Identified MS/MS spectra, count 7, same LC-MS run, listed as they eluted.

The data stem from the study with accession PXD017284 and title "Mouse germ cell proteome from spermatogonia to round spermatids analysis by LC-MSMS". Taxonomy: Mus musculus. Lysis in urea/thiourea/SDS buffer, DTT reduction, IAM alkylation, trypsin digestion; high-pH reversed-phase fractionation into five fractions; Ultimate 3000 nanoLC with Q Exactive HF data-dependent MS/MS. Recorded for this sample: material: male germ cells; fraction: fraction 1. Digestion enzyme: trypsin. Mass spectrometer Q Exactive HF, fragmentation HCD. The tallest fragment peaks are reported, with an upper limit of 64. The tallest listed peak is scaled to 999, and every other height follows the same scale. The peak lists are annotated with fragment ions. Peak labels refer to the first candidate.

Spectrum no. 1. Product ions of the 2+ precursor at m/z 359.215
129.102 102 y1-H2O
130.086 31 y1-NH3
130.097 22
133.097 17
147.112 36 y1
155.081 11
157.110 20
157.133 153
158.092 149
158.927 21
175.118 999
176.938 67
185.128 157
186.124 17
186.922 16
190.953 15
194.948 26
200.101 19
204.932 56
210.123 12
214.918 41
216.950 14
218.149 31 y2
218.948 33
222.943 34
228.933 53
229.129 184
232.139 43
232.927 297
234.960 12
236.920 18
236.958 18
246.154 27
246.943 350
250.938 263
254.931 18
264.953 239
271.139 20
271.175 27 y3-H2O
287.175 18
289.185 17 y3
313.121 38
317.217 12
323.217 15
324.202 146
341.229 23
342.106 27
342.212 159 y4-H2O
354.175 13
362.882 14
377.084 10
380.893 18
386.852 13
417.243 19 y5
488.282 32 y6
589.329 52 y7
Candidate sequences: {"KTAGAAAK": "fairly high, 90%"}
Calculated monoisotopic mass: 716.4181 Da; Explained intensity: 12%; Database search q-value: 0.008; Protein: Histone H1.1 (H1-1, P43275); Position in protein: 137-144

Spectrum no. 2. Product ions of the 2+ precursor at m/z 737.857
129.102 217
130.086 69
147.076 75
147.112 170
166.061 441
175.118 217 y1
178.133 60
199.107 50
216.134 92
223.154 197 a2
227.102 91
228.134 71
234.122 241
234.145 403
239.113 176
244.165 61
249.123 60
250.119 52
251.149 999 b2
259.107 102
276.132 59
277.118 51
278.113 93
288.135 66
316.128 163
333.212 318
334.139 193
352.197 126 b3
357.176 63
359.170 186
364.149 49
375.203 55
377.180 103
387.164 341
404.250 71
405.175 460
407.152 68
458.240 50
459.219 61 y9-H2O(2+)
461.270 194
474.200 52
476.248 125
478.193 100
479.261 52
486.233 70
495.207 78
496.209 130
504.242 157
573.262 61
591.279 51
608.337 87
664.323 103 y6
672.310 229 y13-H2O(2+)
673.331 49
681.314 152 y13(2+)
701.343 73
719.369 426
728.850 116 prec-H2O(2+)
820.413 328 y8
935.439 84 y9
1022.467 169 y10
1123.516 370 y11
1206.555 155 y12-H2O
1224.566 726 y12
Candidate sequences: {"IHTTSDGVSSVSER": "high, 99%"}
Calculated monoisotopic mass: 1473.7059 Da; Explained intensity: 38%; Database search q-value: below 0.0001; Protein: Neurobeachin (Nbea, Q9EPN1); Position in protein: 1200-1213

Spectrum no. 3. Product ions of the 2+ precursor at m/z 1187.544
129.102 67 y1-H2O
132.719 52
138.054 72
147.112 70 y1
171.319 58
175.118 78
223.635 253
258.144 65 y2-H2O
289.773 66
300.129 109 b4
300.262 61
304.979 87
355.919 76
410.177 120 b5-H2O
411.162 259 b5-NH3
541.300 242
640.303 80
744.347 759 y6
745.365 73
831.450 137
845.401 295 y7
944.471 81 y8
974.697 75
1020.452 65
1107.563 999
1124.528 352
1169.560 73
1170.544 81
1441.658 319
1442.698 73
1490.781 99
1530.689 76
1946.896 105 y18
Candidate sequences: {"QGGGQPSSFSPGQSQVTPQDQEK": "fairly high, 90%"}
Calculated monoisotopic mass: 2373.0833 Da; Explained intensity: 35%; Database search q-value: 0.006; Protein: Cleavage stimulation factor subunit 2 tau variant (Cstf2t, Q8C7E9); Position in protein: 570-592

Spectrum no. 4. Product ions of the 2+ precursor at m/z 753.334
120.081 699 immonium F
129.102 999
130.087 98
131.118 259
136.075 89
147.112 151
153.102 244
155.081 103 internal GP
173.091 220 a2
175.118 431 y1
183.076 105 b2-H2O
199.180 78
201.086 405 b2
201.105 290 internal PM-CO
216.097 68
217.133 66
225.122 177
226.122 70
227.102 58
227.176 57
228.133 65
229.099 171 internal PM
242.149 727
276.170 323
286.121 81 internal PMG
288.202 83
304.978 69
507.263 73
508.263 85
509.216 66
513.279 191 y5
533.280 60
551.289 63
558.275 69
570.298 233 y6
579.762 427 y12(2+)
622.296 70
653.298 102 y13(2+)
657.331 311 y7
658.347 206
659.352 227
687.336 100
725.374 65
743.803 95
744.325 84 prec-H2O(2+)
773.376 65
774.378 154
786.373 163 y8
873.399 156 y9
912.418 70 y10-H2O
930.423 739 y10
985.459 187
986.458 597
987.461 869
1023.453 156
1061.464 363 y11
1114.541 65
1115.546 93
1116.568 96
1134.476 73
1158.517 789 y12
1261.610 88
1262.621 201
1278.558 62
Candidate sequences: {"EAFPMGSESGPPSGR": "high, 99%"}
Calculated monoisotopic mass: 1504.6616 Da; Explained intensity: 45%; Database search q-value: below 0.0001; Protein: Splicing regulator ARVCF (Arvcf, P98203); Position in protein: 236-250

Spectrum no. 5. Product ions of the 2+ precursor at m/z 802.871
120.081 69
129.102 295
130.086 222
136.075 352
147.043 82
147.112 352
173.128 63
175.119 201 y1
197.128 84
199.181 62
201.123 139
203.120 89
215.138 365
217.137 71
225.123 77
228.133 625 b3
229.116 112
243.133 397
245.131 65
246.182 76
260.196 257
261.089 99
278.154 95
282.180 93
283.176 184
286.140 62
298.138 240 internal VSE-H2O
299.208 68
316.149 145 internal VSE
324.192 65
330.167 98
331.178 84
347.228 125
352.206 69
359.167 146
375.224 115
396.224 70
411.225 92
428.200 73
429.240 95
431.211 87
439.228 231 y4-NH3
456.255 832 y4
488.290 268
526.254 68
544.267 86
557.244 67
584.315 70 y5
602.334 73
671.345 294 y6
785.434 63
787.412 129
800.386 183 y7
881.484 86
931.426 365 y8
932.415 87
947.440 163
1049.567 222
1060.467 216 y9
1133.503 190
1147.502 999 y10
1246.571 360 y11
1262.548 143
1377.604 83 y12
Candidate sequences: {"GGLMVSEMESQPPSR": "high, 99%"}
Calculated monoisotopic mass: 1603.7334 Da; Explained intensity: 42%; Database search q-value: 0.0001; Protein: Pre-mRNA-processing factor 40 homolog A (Prpf40a, Q9R1C7); Position in protein: 10-24

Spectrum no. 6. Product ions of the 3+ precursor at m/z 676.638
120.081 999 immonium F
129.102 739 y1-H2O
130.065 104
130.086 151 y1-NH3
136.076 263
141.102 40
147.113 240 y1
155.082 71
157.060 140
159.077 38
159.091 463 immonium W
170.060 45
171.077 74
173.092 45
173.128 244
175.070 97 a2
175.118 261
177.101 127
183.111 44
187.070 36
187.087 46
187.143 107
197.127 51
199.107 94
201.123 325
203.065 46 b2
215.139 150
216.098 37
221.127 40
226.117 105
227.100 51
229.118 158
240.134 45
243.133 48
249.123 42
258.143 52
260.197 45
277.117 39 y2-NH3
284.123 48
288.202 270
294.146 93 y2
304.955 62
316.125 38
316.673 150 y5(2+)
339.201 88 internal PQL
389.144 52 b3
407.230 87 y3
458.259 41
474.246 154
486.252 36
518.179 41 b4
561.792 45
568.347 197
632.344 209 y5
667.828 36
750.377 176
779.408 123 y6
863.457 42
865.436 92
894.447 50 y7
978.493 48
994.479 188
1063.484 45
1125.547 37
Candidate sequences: {"SDWEVKEEMDFPQLM[Oxidation]K": "high, 99%"}
Calculated monoisotopic mass: 2026.9016 Da; Explained intensity: 45%; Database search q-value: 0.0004; Protein: Eukaryotic translation initiation factor 3 subunit D (Eif3d, O70194); Position in protein: 166-181
Likely interfering peptide: DLKEEFTEALR/2 at m/z 675.84, with y1 at 175.118 | b2 at 229.118 | y2 at 288.202 | b4 at 486.252 | y7 at 865.436 | y8 at 994.479 | b9 at 1063.484

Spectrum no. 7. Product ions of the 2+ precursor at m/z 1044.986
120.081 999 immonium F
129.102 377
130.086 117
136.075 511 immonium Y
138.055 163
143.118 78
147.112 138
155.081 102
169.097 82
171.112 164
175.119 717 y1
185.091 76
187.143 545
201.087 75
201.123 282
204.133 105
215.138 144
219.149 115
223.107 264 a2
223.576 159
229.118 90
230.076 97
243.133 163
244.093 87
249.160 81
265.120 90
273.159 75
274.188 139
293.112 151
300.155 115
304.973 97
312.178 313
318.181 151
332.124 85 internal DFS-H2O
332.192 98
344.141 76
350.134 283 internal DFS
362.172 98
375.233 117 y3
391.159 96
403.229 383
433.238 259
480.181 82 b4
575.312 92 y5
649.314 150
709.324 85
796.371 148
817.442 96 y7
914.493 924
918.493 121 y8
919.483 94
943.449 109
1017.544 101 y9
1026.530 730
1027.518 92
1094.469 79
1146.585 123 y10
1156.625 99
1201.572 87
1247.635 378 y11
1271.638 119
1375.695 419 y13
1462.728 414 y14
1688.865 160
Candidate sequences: {"SYNDFSGATEVTLEAELSR": "high, 99%"}
Calculated monoisotopic mass: 2087.9647 Da; Explained intensity: 37%; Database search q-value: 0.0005; Protein: Peptide-N(4)-(N-acetyl-beta-glucosaminyl)asparagine amidase (Ngly1, Q9JI78); Position in protein: 599-617